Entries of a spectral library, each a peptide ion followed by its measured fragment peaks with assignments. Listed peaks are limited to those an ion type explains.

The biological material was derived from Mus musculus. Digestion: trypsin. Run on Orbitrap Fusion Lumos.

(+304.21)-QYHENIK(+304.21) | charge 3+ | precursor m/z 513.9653
101.071 = 7 Q immonium, 110.072 = 100 H immonium, 136.076 = 20 Y immonium, 267.108 = 6 internal HE, 301.132 = 4 internal YH, 305.217 = 15 cleaved tag, 367.204 = 19 b3^2+, 405.280 = 6 a1
431.728 = 9 b4^2+, 433.275 = 49 b1, 451.323 = 50 y1, 488.745 = 7 b5^2+, 564.407 = 7 y2, 568.344 = 16 a2, 596.340 = 48 b2, 678.452 = 9 y3
807.489 = 10 y4
How sure: 0.99

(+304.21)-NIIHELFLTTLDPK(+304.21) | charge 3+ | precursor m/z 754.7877
110.072 = 51 H immonium, 120.081 = 9 F immonium, 215.141 = 3 internal LT, 239.115 = 3 internal HE-CO, 267.110 = 7 internal HE, 305.217 = 7 cleaved tag, 391.748 = 53 b4^2+, 419.257 = 14 b1
451.322 = 16 y1, 456.269 = 100 b5^2+, 504.350 = 6 a2, 512.811 = 49 b6^2+, 532.343 = 33 b2, 548.375 = 79 y2, 586.348 = 11 b7^2+, 617.436 = 4 a3
645.429 = 65 b3, 663.399 = 10 y3, 684.410 = 3 b9-H2O^2+, 776.479 = 4 y4, 782.490 = 7 b4, 911.528 = 6 b5, 978.593 = 3 y6, 1024.614 = 3 b6
How sure: 0.99

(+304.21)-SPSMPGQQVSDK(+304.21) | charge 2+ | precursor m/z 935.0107
305.217 = 50 cleaved tag, 392.247 = 100 b1, 451.325 = 72 y1, 566.344 = 33 y2, 576.335 = 40 b3, 653.380 = 60 y3, 679.381 = 40 a4, 707.376 = 85 b4
1117.564 = 27 b8, 1162.640 = 77 y8
How sure: 0.99

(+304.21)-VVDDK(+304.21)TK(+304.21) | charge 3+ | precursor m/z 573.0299
305.215 = 84 cleaved tag, 376.291 = 51 a1, 404.285 = 100 b1, 451.325 = 67 y1, 492.843 = 39 y3^2+, 503.356 = 42 b2, 550.356 = 29 y4^2+, 552.369 = 37 y2
618.376 = 53 b3, 657.403 = 25 y6^2+, 733.407 = 90 b4
How sure: 0.99

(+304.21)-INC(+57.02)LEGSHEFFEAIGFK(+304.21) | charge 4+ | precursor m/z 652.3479
102.055 = 13 E immonium, 110.072 = 44 H immonium, 120.081 = 100 F immonium, 299.699 = 7 y2^2+, 305.218 = 9 cleaved tag, 418.300 = 12 b1, 451.322 = 96 y1, 532.345 = 12 b2
598.392 = 34 y2, 608.313 = 20 b8^2+, 608.814 = 21 b8^2+ isotope, 655.414 = 70 y3, 672.833 = 61 b9^2+, 673.334 = 83 b9^2+ isotope, 692.375 = 15 b3, 746.369 = 40 b10^2+
746.869 = 51 b10^2+ isotope, 805.467 = 7 b4, 819.903 = 13 b11^2+, 820.404 = 21 b11^2+ isotope, 884.429 = 14 b12^2+, 934.497 = 11 b5, 991.532 = 6 b6, 1078.553 = 21 b7
How sure: 0.99